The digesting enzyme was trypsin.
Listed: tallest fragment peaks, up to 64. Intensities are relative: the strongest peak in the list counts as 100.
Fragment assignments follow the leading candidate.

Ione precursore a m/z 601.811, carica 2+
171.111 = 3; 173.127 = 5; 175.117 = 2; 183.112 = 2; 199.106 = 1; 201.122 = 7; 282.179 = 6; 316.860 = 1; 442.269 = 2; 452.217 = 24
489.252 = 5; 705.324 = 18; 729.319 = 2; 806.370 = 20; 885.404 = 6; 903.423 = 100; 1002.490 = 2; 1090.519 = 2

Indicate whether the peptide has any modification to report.
The answer is no.

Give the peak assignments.
y1 +R: 175.117
y3 +WQ: 489.252
y5 +SE: 705.324
y6 +T: 806.370
y7 +P: 903.423
y7(2+): 452.217
y8 +V: 1002.490
b2 +LS: 201.122
y7-18: 885.404
b2-18: 183.112
b3-18: 282.179
a2: 173.127
internal PT-28: 171.111
internal PT: 199.106

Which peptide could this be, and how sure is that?
LSVPTSEWQR
Certainty: very high